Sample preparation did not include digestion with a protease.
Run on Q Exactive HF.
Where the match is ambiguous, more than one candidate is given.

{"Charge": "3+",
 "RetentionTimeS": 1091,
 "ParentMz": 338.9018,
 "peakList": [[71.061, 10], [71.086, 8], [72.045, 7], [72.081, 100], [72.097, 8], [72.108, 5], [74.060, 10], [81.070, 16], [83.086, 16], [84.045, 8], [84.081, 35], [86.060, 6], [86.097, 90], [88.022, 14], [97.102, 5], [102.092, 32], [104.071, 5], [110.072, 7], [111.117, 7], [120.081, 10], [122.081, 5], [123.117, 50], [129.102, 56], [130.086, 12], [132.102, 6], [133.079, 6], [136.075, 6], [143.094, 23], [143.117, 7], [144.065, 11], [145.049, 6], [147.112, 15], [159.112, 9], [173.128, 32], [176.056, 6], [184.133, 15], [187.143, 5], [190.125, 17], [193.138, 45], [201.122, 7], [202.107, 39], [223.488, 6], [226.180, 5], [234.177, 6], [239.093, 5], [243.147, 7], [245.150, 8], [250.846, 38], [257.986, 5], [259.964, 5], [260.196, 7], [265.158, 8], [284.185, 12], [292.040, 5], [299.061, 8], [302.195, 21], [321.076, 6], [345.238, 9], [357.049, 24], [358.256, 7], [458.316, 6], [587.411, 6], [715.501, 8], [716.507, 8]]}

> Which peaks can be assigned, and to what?
72.081 -> imm. V; 74.060 -> y1++; 84.081 -> imm. K-NH3; 86.097 -> imm. L/I; 129.102 -> y1-H2O; 130.086 -> y1-NH3; 147.112 -> y1; 173.128 -> a2; 187.143 -> y3++; 201.122 -> b2; 260.196 -> y2; 358.256 -> y6++; 458.316 -> y8++; 587.411 -> y5; 715.501 -> y6

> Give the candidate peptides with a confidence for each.
VTVKTIIIK, probability 99%

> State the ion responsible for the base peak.
At m/z 72.081 the ion is imm. V, which denotes the immonium ion of valine.